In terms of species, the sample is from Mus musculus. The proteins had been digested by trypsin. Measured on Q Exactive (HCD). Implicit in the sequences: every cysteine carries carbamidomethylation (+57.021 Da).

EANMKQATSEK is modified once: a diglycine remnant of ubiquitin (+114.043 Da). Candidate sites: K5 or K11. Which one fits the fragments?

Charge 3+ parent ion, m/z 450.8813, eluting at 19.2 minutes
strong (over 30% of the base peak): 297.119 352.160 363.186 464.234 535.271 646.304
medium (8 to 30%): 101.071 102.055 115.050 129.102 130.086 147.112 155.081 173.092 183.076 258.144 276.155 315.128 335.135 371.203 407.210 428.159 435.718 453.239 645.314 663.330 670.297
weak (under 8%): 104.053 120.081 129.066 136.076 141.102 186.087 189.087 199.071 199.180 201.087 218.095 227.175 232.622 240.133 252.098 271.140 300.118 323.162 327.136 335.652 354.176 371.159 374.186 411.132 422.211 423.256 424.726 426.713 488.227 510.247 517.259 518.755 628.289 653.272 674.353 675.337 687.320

The site is K5, and the peptide is written EANMK[GG]QATSEK. Fits K5, not K11: y3 at 363.186, y4 at 464.234 and y5 at 535.271.

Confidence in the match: very strong
Labelled peaks:
147.112,y1
276.155,y2
363.186,y3
464.234,y4
232.622,y4^2
535.271,y5
663.330,y6
453.239,y7^2
518.755,y8^2
201.087,b2
315.128,b3
129.102,y1-H2O
130.086,y1-NH3
258.144,y2-H2O
517.259,y5-H2O
645.314,y6-H2O
646.304,y6-NH3
323.162,y6-H2O^2
510.247,y8-NH3^2
183.076,b2-H2O
297.119,b3-H2O
428.159,b4-H2O
670.297,b5-H2O
335.652,b5-H2O^2
102.055,a1
173.092,a2
186.087,AN internal
189.087,TS internal
371.203,K[GG]Q internal
374.186,MK[GG] internal
488.227,NMK[GG] internal
101.071,immonium Q
104.053,immonium M